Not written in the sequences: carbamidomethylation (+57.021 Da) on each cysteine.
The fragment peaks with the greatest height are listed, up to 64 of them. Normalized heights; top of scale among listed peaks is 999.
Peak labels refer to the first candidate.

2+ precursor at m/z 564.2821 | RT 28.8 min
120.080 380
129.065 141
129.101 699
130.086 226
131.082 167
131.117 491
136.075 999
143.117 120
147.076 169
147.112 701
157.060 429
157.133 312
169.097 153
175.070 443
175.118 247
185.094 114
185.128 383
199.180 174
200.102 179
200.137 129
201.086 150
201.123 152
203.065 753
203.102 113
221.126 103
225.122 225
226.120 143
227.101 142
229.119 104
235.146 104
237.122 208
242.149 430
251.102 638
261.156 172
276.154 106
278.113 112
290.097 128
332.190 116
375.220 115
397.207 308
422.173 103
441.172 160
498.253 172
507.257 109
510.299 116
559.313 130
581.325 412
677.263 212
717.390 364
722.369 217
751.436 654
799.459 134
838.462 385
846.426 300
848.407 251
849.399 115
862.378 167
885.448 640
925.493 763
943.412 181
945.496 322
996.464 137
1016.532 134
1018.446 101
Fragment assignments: y1 (147.112) | y3 (397.207) | y5 (581.325) | y7 (751.436) | y8 (838.462) | y9 (925.493) | b2 (203.065) | b3 (290.097) | y1-H2O (129.101) | y1-NH3 (130.086) | a2 (175.070) | internal-GLA (242.149) | imm(Y) (136.075)
Peptide candidates:
#1 SDSSGLALSYK, near certain, 99%
Calculated monoisotopic mass: 1126.5506 Da | Matched intensity: 40% | Cleavages seen: 6 of 10 | Observed mass: 1126.550 Da

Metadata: Taxon: Caenorhabditis elegans. The sample: material: embryos; treatment: heat stress (26 °C); extract: GFP-Trap immunoprecipitation. Digest: trypsin. The fragmentation method was HCD, and the measurements were made on Orbitrap Exploris 480.